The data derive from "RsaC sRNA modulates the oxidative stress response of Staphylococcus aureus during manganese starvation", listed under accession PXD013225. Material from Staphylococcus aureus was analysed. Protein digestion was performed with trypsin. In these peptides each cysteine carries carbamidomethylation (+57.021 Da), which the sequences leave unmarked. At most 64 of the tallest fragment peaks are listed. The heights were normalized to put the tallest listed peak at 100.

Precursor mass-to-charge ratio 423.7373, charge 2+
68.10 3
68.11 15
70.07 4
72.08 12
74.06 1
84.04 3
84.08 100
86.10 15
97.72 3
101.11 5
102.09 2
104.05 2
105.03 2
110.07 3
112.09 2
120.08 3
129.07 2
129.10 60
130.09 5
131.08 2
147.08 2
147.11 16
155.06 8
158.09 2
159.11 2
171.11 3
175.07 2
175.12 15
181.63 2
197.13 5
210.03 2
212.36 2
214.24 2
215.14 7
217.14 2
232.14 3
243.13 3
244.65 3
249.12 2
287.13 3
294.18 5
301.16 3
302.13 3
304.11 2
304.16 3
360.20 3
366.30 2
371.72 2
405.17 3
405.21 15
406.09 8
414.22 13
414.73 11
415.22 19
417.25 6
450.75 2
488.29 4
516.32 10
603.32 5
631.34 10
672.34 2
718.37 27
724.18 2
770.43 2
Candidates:
1. KSDVLER [high, 99%]
Molecular formula: C35H63N11O13; Error: -0.7 ppm; Explained intensity: 50%; Bonds covered: 6 of 6; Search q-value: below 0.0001; Measured neutral mass: 845.460 Da
Fragment assignments: 175.12 [y1], 304.16 [y2], 417.25 [y3], 516.32 [y4], 631.34 [y5], 718.37 [y6], 158.09 [y1-NH3], 287.13 [y2-NH3], 101.11 [a1], 414.73 [precursor-H2O^2+], 415.22 [precursor-NH3^2+], 302.13 [internal-SDV], 72.08 [immonium V], 84.04 [immonium E-H2O], 84.08 [immonium K-NH3], 86.10 [immonium L/I], 112.09 [immonium R-NH3]